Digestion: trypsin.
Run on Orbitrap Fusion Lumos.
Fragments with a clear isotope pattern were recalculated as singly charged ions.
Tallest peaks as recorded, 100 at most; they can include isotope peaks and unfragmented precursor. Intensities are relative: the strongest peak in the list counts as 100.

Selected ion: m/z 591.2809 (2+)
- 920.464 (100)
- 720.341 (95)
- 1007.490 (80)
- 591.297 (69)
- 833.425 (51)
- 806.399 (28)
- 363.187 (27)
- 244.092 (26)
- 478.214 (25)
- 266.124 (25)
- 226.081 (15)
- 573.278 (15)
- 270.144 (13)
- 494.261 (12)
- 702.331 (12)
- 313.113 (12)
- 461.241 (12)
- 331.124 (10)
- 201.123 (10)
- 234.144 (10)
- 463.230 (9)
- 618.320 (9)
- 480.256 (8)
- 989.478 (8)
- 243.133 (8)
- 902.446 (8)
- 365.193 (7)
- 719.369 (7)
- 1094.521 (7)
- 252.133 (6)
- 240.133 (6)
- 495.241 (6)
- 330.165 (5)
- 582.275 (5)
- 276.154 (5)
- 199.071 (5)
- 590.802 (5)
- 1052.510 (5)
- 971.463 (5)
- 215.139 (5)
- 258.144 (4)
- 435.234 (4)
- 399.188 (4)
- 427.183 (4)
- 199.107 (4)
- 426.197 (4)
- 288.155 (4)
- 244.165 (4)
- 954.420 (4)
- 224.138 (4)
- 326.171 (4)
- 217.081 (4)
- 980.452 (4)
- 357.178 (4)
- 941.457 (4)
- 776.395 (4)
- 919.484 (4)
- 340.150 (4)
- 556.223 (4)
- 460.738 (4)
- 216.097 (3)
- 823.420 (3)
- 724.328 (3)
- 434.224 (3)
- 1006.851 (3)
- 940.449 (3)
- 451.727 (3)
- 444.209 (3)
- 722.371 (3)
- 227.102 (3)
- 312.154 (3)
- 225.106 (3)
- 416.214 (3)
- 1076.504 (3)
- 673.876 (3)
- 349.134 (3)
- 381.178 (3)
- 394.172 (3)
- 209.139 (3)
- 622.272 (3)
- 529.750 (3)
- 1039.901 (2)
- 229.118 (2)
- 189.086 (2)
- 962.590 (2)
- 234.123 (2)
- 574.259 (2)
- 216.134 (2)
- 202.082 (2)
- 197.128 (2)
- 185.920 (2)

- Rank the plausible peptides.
  SSSSLELDSEK (confidence 99%)

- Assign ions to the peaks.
  y(2) (276.154), y(3) (363.187), y(4) (478.214), y(6) (720.341), y(7) (833.425), y(8) (920.464), y(9) (1007.490), y(10) (1094.521), b(4) (349.134), y(2)-H2O (258.144), y(6)-H2O (702.331), y(8)-H2O (902.446), y(8)-H2O++ (451.727), y(9)-H2O (989.478), y(9)-H2O++ (495.241), y(10)-H2O (1076.504), b(3)-H2O (244.092), b(4)-H2O (331.124), b(5)-H2O (444.209), parent-H2O++ (582.275), SE-CO internal (189.086), SE-H2O internal (199.071), SL internal (201.123), LE-CO internal (215.139), SE internal (217.081), LD internal (229.118), LE internal (243.133), SSL-H2O internal (270.144), SSL internal (288.155), SLE-H2O internal (312.154), SLE internal (330.165)

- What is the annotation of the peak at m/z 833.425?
  The annotation at m/z 833.425 is y(7), which stands for the last 7 residues (LELDSEK), charge 1+.

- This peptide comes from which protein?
  Golgin IMH1 (IMH1, Q06704), residues 854 to 864.